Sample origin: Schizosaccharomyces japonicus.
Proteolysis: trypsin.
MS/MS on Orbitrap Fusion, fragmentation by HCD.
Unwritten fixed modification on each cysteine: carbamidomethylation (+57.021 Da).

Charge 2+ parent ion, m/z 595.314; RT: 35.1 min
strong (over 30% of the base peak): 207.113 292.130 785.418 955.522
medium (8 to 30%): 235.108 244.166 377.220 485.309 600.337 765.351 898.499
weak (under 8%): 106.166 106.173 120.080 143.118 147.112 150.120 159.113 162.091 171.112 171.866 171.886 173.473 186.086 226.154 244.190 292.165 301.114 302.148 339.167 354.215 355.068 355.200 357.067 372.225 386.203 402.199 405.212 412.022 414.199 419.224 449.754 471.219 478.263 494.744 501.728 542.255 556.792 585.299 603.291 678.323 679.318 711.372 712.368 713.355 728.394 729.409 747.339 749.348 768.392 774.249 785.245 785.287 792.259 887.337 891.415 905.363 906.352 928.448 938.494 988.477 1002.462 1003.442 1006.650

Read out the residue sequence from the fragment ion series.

Precursor (2+) at m/z 595.314: neutral mass 1188.613 Da.

The y ions, taken from the C-terminus, build up from water plus a proton (19.018):
y1 147.112: +128.094 = K
y2 244.166: +97.054 = P
y3 372.225: +128.059 = Q
y4 485.309: +113.084 = L/I
y5 600.337: +115.028 = D
y6 728.394: +128.057 = Q
y7 785.418: +57.024 = G
y8 898.499: +113.081 = L/I
y9 955.522: +57.023 = G
From: last y ion; to: whole peptide (MH+); difference: 234.10 = maybe A + Y, or F + S, or H + P; order not shown

The b ladder begins at 1.007 (a proton) and is read from the N-terminus:
b2 235.108: +234.101 = maybe A + Y, or F + S, or H + P; order not shown
b3 292.130: +57.022 = G
b4 405.212: +113.082 = L/I

Partial sequence: <234.101>GLGQDLQPK. L = Leu or Ile.

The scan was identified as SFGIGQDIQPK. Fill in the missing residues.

SF weighs 234.100, for the gap of 234.101.
Peptide mass: 1188.614 Da (calculated).

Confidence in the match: 99%
Peak identities:
ion	m/z
y1	147.11
y2	244.17
y3	372.23
y4	485.31
y5	600.34
y6	728.39
y7	785.42
y8	898.50
y8++	449.75
y9	955.52
y9++	478.26
b2	235.11
b3	292.13
b4	405.21
y2-H2O	226.15
y3-H2O	354.22
y3-NH3	355.20
y6-NH3	711.37
y7-NH3	768.39
y9-NH3	938.49
b9-H2O	928.45
a2	207.11
a4	377.22
internal-GI-CO	143.12
internal-GI	171.11
internal-GQ	186.09
internal-GQD	301.11
internal-IGQD	414.20
Imm-F	120.08